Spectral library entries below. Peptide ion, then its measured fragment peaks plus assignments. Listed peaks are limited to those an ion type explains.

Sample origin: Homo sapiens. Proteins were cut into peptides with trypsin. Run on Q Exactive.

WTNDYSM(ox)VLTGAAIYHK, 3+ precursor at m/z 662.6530
159.092 : 54 "imm. W" | 266.161 : 47 "y2-H2O" | 284.172 : 89 "y2" | 447.236 : 180 "y3" | 500.176 : 61 "b4-NH3" |
517.204 : 54 "b4" | 560.320 : 88 "y4" | 631.357 : 145 "y5" | 680.267 : 63 "b5" | 702.395 : 105 "y6" |
749.286 : 151 "b6-H2O" | 759.416 : 506 "y7" | 842.453 : 100 "y8-H2O" | 860.464 : 999 "y8" | 896.324 : 64 "b7-H2O" |
914.337 : 163 "b7" | 955.539 : 122 "y9-H2O" | 973.548 : 439 "y9" | 1013.406 : 93 "b8" | 1054.606 : 74 "y10-H2O" |
1072.617 : 163 "y10" | 1155.649 : 41 "y11-CH4SO" | 1219.643 : 44 "y11" | 1242.688 : 95 "y12-CH4SO" | 1306.675 : 56 "y12"
ID confidence: 0.99

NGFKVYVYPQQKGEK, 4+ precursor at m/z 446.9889
129.102 : 41 "y1-H2O" | 136.076 : 127 "imm. Y" | 226.119 : 26 "internal PQ" | 235.144 : 49 "internal VY-CO" | 263.139 : 33 "internal VY" |
333.177 : 33 "y3" | 354.178 : 26 "internal PQQ" | 430.209 : 30 "b4-NH3" | 461.272 : 43 "y4" | 482.271 : 28 "internal PQQK" |
529.278 : 36 "b5-NH3" | 546.306 : 33 "b5" | 572.308 : 79 "y5-NH3" | 589.332 : 94 "y5" | 668.336 : 73 "internal PQQKGE" |
692.342 : 33 "b6-NH3" | 700.366 : 156 "y6-NH3" | 709.368 : 47 "b6" | 717.389 : 158 "y6" | 796.429 : 101 "y7-H2O" |
814.443 : 999 "y7" | 977.508 : 270 "y8" | 1239.636 : 27 "y10"
ID confidence: 0.99

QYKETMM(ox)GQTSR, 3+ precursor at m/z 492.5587
175.119 : 52 "y1" | 262.150 : 53 "y2" | 363.199 : 216 "y3" | 474.233 : 32 "y4-NH3" | 531.252 : 179 "b4-H2O" |
548.279 : 999 "y5" | 631.313 : 54 "y6-CH4SO" | 633.291 : 125 "b5-NH3" | 695.312 : 241 "y6" | 764.332 : 114 "b6-NH3" |
927.396 : 68 "y8"
ID confidence: 0.99